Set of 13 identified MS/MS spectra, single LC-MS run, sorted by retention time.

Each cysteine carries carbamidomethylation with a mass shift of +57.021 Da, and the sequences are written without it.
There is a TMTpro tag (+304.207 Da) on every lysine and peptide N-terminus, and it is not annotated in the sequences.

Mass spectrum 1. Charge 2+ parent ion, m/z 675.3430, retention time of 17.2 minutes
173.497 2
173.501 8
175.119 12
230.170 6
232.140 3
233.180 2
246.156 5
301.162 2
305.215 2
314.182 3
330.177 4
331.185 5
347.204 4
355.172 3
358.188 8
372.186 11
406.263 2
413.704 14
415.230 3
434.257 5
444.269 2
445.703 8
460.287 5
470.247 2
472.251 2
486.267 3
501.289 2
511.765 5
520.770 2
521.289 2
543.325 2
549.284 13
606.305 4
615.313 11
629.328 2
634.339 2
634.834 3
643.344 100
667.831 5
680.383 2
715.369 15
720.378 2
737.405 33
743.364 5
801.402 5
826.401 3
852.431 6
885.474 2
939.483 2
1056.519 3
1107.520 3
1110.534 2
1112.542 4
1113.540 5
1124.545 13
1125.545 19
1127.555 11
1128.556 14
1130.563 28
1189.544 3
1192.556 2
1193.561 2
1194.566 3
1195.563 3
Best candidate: EDGHM(+15.99)ITAR - 99%
Modifications: oxidation on M5
Monoisotopic mass: 1348.6730 Da
Taxon: Rattus norvegicus
Order taken from the database: none
Identified fragments: y1 (175.12); y2 (246.16); whole tag (305.22); y3-NH3 (330.18); y3 (347.20); b4²⁺ (372.19); a1 (406.26); b1 (434.26); b5²⁺ (445.70); y4 (460.29); a2 (521.29); y5-CH4SO (543.33); b2 (549.28); b3 (606.31); precursor-CH4SO²⁺ (643.34); y6-CH4SO (680.38); a4 (715.37); y7-CH4SO (737.41); b4 (743.36); y7 (801.40); b5-CH4SO (826.40); y8-CH4SO (852.43); b6-CH4SO (939.48)

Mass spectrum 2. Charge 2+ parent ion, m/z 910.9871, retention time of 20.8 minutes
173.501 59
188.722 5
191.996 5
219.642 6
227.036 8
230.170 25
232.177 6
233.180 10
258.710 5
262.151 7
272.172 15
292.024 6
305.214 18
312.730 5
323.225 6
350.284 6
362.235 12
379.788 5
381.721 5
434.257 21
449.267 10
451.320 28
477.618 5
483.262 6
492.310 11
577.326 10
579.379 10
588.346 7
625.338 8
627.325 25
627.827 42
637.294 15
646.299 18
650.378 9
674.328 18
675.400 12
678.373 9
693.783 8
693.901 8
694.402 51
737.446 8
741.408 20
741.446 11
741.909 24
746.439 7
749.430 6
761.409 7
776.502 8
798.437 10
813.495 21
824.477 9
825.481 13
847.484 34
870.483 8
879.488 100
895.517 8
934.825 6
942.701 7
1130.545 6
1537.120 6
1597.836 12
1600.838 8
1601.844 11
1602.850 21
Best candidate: GSQTM(+15.99)TASGTQK - 90%
Modifications: oxidation on M5
Monoisotopic mass: 1819.9595 Da
Taxon: Rattus norvegicus
Order taken from the database: M5-T6, G9-T10
Identified fragments: whole tag (305.21); b1 (362.24); b2 (449.27); y1 (451.32); b3 (577.33); y2 (579.38); a4 (650.38); b4 (678.37); y4 (737.45); b5-CH4SO (761.41); y5 (824.48); y6 (895.52)

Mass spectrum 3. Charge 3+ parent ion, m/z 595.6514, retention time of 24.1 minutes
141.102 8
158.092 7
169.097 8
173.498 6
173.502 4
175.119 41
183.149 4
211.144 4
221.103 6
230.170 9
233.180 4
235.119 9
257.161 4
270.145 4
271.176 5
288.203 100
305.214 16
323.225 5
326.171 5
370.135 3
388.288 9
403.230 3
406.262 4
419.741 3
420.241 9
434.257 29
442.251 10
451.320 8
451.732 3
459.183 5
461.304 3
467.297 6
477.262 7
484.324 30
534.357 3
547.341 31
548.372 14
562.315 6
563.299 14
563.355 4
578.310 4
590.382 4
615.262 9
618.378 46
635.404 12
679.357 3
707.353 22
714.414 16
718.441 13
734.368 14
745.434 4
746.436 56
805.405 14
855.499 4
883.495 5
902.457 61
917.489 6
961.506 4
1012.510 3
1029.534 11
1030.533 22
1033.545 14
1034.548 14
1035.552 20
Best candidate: ELAQHPATTEDIR - 99%
Modifications: only the fixed ones
Monoisotopic mass: 1783.9389 Da
Taxon: Rattus norvegicus
Order taken from the database: T8-E10
Identified fragments: internal-PA-CO (141.10); y1-NH3 (158.09); internal-PA (169.10); y1 (175.12); internal-HP (235.12); internal-PAT (270.15); y2-NH3 (271.18); y2 (288.20); whole tag (305.21); y3 (403.23); a1 (406.26); b1 (434.26); b5²⁺ (442.25); y8²⁺ (451.73); b2 (547.34); a3 (590.38); internal-PATTED (615.26); b3 (618.38); a4 (718.44); y6 (734.37); b4 (746.44); y7 (805.41); a5 (855.50); b5 (883.50); y8 (902.46)

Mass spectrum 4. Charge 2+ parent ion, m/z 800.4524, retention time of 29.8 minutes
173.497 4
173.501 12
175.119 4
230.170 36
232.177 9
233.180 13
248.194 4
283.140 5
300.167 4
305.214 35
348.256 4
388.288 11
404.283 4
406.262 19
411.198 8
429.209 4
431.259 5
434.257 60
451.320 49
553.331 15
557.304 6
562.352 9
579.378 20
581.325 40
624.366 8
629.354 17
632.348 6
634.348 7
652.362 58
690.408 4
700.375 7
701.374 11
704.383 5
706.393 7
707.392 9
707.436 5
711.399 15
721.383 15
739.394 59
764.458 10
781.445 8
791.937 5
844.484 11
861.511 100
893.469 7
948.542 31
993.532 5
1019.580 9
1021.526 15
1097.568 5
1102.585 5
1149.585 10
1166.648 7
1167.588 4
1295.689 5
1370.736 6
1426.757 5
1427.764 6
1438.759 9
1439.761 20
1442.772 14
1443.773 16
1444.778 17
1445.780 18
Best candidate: EFASPGQQK - 99%
Modifications: only the fixed ones
Monoisotopic mass: 1598.8914 Da
Taxon: Rattus norvegicus
Order taken from the database: none
Identified fragments: internal-PGQ (283.14); whole tag (305.21); a1 (406.26); internal-PGQQ (411.20); y5²⁺ (431.26); b1 (434.26); y1 (451.32); a2 (553.33); y2-NH3 (562.35); y2 (579.38); b2 (581.33); a3 (624.37); b3-H2O (634.35); b3 (652.36); y3-NH3 (690.41); y3 (707.44); a4 (711.40); b4-H2O (721.38); b4 (739.39); y4 (764.46); precursor-NH3²⁺ (791.94); y5-NH3 (844.48); y5 (861.51); b6 (893.47); y6 (948.54); a7 (993.53); y7 (1019.58); b7 (1021.53); b8 (1149.59); y8 (1166.65)

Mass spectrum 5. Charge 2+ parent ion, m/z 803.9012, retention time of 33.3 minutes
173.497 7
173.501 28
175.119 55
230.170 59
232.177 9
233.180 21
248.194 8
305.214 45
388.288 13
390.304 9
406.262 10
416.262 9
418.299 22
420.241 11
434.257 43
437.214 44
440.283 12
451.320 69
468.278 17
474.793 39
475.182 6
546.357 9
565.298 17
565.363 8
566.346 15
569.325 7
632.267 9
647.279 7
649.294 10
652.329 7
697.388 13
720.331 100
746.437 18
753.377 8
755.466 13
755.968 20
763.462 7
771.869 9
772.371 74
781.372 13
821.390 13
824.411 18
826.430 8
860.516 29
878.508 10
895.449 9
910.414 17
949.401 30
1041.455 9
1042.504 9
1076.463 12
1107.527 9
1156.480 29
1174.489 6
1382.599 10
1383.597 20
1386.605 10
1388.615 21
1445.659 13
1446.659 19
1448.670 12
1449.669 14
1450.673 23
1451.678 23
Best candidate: EMSEEMDK - 99%
Modifications: only the fixed ones
Monoisotopic mass: 1605.7875 Da
Order taken from the database: none
Identified fragments: whole tag (305.21); a1 (406.26); b1 (434.26); y1 (451.32); b2 (565.30); y2 (566.35); b3 (652.33); y3 (697.39); a4 (753.38); b4 (781.37); y4 (826.43); b5 (910.41); b6 (1041.46); y6 (1042.50); b7 (1156.48)

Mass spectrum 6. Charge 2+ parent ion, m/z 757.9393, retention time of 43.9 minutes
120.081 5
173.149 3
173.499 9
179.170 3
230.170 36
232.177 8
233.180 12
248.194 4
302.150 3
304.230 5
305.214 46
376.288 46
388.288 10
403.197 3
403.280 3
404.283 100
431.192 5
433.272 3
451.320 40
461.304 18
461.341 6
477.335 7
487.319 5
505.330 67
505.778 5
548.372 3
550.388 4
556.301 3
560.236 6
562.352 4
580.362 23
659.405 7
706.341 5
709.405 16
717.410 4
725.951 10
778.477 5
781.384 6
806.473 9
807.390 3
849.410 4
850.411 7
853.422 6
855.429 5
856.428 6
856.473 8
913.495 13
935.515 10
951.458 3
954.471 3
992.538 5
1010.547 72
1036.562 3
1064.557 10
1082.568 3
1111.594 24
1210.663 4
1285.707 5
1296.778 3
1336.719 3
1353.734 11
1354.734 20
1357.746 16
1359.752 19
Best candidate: VTPGFEEK - 99%
Modifications: only the fixed ones
Monoisotopic mass: 1513.8637 Da
Taxon: Rattus norvegicus
Order taken from the database: none
Identified fragments: imm(F) (120.08); internal-PGF (302.15); whole tag (305.21); a1 (376.29); internal-TPGF (403.20); b1 (404.28); internal-PGFE (431.19); y1 (451.32); a2 (477.34); b2-H2O (487.32); b2 (505.33); y6²⁺ (505.78); y7²⁺ (556.30); internal-PGFEE (560.24); y2-H2O (562.35); y2 (580.36); b4 (659.41); y3 (709.41); a5 (778.48); b5 (806.47); y4 (856.47); y5 (913.50); b6 (935.52); y6-H2O (992.54); y6 (1010.55); a7 (1036.56); b7 (1064.56); y7 (1111.59)

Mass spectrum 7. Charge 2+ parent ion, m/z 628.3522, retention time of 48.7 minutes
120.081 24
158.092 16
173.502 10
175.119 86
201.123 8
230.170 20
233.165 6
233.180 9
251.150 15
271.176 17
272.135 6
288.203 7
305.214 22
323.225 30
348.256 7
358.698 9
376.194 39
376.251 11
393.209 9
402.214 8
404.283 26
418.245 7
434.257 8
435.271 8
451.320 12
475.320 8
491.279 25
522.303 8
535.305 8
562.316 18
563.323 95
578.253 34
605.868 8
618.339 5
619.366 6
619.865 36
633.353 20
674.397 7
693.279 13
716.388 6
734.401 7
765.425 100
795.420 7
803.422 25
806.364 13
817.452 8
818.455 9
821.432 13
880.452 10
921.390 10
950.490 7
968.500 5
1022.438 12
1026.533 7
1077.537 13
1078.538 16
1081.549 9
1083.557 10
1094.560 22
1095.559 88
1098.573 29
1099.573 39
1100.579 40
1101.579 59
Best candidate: ADAATSFLR - 99%
Modifications: only the fixed ones
Monoisotopic mass: 1254.6893 Da
Taxon: Rattus norvegicus
Order taken from the database: none
Identified fragments: imm(F) (120.08); y1-NH3 (158.09); y1 (175.12); y2-NH3 (271.18); y2 (288.20); whole tag (305.21); a1 (348.26); b1 (376.25); y3-NH3 (418.25); y3 (435.27); b2 (491.28); y4 (522.30); b3 (562.32); b4 (633.35); b5-H2O (716.39); b5 (734.40); y7 (765.43); b6-H2O (803.42); b6 (821.43); y8 (880.45); b7-H2O (950.49); b7 (968.50)

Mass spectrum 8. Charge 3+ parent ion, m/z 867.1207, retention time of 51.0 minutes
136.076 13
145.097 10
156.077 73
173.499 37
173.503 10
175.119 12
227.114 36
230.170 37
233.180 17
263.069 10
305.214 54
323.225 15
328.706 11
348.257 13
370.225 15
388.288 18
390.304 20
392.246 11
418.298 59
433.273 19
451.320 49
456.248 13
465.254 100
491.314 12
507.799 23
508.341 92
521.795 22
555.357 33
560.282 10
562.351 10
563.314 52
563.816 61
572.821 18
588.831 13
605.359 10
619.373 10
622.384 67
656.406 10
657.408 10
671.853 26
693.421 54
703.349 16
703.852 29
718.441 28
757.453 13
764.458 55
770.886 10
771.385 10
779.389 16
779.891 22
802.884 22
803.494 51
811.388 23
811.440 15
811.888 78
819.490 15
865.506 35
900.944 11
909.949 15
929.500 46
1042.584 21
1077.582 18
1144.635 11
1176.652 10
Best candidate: LHTTGDLTM(+15.99)DTDLTAANGK - 99%
Modifications: oxidation on M9
Monoisotopic mass: 2598.3456 Da
Order taken from the database: G5-D6, T8-D10, T11-D12
Identified fragments: internal-M(+15.99)D (263.07); whole tag (305.21); b3²⁺ (328.71); b4-H2O²⁺ (370.23); a1 (390.30); b1 (418.30); y1 (451.32); b6-H2O²⁺ (456.25); b6²⁺ (465.25); y2-NH3 (491.31); y2 (508.34); b7²⁺ (521.80); b2 (555.36); b8-H2O²⁺ (563.31); b8-H2O²⁺ 13C (563.82); y9-H2O²⁺ (588.83); y3-NH3 (605.36); y3 (622.38); b3 (656.41); y4 (693.42); b10²⁺ (703.35); b4 (757.45); y5 (764.46); y12²⁺ (779.39); y12²⁺ 13C (779.89); b12²⁺ (811.39); y6 (865.51); b6 (929.50); b7 (1042.58); y9-H2O (1176.65)

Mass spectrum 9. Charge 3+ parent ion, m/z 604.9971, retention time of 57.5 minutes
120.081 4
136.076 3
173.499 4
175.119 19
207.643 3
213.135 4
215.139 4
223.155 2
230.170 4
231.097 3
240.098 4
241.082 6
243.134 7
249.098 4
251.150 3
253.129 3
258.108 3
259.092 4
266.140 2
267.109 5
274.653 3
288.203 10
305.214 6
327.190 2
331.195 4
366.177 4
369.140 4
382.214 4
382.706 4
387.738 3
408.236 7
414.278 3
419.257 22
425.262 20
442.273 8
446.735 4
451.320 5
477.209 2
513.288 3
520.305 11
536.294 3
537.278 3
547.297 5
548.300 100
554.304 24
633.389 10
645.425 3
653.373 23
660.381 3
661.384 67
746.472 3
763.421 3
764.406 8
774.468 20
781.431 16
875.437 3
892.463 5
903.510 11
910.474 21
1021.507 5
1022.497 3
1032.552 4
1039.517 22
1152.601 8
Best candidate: NELLEEQVEHIR - 99%
Modifications: only the fixed ones
Monoisotopic mass: 1811.9702 Da
Taxon: Rattus norvegicus
Order taken from the database: none
Identified fragments: y1 (175.12); y3²⁺ (213.14); internal-EL-CO (215.14); internal-HI-CO (223.16); internal-EE-CO (231.10); internal-EQ-H2O (240.10); internal-EE-H2O (241.08); internal-EL (243.13); internal-EH-H2O (249.10); internal-HI (251.15); internal-EQ (258.11); internal-EE (259.09); internal-EH (267.11); y2 (288.20); whole tag (305.21); y5²⁺ (327.19); internal-VEH (366.18); y6-H2O²⁺ (382.21); y6-NH3²⁺ (382.71); y3-NH3 (408.24); b1 (419.26); y3 (425.26); y7-H2O²⁺ (446.74); a2 (520.31); y4-H2O (536.29); y4-NH3 (537.28); b2 (548.30); y4 (554.30); a3 (633.39); y5 (653.37); b3 (661.38); a4 (746.47); y6-H2O (763.42); y6-NH3 (764.41); b4 (774.47); y6 (781.43); y7-H2O (892.46); b5 (903.51); y7 (910.47); y8-H2O (1021.51); y8-NH3 (1022.50); b6 (1032.55); y8 (1039.52); y9 (1152.60)

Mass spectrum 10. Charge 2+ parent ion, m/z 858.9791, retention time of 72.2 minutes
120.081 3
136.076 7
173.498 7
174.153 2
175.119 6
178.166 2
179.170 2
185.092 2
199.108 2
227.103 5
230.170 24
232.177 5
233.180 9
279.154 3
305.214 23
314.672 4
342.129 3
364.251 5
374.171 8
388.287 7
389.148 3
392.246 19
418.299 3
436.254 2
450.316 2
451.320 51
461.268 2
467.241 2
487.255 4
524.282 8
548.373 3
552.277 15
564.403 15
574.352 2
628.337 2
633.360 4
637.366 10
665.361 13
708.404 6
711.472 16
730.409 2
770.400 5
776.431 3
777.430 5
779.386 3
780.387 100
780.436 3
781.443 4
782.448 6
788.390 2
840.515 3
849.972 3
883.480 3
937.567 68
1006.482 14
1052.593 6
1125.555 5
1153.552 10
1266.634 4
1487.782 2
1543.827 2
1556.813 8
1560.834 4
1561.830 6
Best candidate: SCLDPEFLK - 99%
Modifications: only the fixed ones
Monoisotopic mass: 1715.9413 Da
Taxon: Rattus norvegicus
Order taken from the database: none
Identified fragments: imm(F) (120.08); internal-PE-CO (199.11); internal-PE (227.10); whole tag (305.21); internal-DPE (342.13); a1 (364.25); internal-PEF (374.17); internal-CLD (389.15); b1 (392.25); y1 (451.32); internal-PEFL (487.26); a2 (524.28); b2 (552.28); y2 (564.40); a3 (637.37); b3 (665.36); y3 (711.47); b4 (780.39); y4 (840.52); precursor-H2O²⁺ (849.97); y5 (937.57); b6 (1006.48); y6 (1052.59); a7 (1125.56); b7 (1153.55); b8 (1266.63)

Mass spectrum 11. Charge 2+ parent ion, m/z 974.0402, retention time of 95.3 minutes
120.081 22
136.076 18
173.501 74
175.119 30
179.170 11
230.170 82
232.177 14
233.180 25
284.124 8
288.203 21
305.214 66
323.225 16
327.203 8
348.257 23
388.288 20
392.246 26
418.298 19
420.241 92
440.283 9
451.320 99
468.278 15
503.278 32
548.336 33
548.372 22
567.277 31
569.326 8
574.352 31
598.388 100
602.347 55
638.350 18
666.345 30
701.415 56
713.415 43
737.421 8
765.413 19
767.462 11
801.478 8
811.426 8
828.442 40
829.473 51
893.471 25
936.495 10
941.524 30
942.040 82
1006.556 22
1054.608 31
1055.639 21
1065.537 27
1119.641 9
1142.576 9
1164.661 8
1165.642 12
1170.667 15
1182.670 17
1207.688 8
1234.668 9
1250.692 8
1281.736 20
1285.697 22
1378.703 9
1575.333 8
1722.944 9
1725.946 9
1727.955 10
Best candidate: DM(+15.99)VVQLIDDFK - 99%
Modifications: oxidation on M2
Monoisotopic mass: 1946.0680 Da
Order taken from the database: none
Identified fragments: imm(F) (120.08); whole tag (305.21); internal-VVQ (327.20); a1 (392.25); b1 (420.24); internal-VVQL (440.28); y1 (451.32); b2-CH4SO (503.28); b2 (567.28); y2 (598.39); b3-CH4SO (602.35); a3 (638.35); b3 (666.35); b4-CH4SO (701.42); y3 (713.42); a4 (737.42); b4 (765.41); y4 (828.44); b5-CH4SO (829.47); b5 (893.47); y5 (941.52); precursor-CH4SO²⁺ (942.04); b6 (1006.56); y6 (1054.61); b7-CH4SO (1055.64); b7 (1119.64); y7-H2O (1164.66); y7-NH3 (1165.64); b8-CH4SO (1170.67); y7 (1182.67); b8 (1234.67); y8 (1281.74); b9-CH4SO (1285.70)

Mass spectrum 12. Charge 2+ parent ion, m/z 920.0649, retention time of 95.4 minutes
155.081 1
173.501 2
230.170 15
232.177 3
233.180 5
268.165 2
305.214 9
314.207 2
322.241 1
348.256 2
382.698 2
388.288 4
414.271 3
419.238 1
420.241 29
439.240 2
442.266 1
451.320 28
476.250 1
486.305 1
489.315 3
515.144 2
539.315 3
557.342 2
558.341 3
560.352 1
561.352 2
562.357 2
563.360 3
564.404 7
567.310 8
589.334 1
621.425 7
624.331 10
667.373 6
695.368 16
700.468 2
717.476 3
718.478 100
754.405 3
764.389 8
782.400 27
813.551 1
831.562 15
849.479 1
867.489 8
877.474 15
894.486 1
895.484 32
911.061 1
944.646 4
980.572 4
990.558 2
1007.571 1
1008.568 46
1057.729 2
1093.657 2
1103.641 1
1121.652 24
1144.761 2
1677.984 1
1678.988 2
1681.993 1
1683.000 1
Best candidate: DFGASLLLPGLK - 99%
Modifications: only the fixed ones
Monoisotopic mass: 1838.1163 Da
Taxon: Rattus norvegicus
Order taken from the database: none
Identified fragments: internal-PG (155.08); internal-LPG (268.17); whole tag (305.21); internal-SLL (314.21); b1 (420.24); y1 (451.32); a2 (539.32); y2 (564.40); b2 (567.31); y3 (621.43); b3 (624.33); a4 (667.37); b4 (695.37); y4-H2O (700.47); y4 (718.48); a5 (754.41); b5-H2O (764.39); b5 (782.40); y5 (831.56); a6 (867.49); b6-H2O (877.47); b6 (895.48); precursor-H2O²⁺ (911.06); y6 (944.65); a7 (980.57); b7-H2O (990.56); b7 (1008.57); y7 (1057.73); a8 (1093.66); b8-H2O (1103.64); b8 (1121.65); y8 (1144.76)

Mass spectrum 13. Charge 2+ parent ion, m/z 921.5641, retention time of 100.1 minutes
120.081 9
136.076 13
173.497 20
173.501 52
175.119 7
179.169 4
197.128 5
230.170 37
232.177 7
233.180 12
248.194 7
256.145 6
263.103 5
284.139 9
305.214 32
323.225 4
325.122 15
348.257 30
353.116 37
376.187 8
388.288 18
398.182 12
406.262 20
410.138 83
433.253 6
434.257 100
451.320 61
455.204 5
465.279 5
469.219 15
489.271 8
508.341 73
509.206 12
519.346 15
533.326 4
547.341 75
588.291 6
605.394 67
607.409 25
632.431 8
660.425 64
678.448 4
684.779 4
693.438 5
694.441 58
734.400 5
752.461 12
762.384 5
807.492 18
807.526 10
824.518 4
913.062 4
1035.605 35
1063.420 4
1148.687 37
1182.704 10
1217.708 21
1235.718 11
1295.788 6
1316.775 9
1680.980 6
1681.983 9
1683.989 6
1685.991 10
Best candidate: EIIFDLLSVGK - 99%
Modifications: only the fixed ones
Monoisotopic mass: 1841.1159 Da
Order taken from the database: D5-L6
Identified fragments: imm(F) (120.08); internal-FD (263.10); whole tag (305.21); internal-IFD (376.19); a1 (406.26); b1 (434.26); y1 (451.32); internal-IIFD (489.27); y2 (508.34); a2 (519.35); b2 (547.34); y3 (607.41); a3 (632.43); b3 (660.43); y4 (694.44); b4 (807.49); y5 (807.53); b6 (1035.61); b7 (1148.69); y8 (1182.70); b8-H2O (1217.71); b8 (1235.72); y9 (1295.79); b9-H2O (1316.78)

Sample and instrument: The biological source of the sample is Rattus norvegicus. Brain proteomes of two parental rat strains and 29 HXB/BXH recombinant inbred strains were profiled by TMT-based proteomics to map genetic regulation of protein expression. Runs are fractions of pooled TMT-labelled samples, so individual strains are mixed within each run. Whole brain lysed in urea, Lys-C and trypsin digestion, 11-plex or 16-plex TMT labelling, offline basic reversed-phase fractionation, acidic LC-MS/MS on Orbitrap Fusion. The sample: material: whole brain. Protein cleavage by trypsin. Instrument: Orbitrap Fusion (fragmentation by HCD).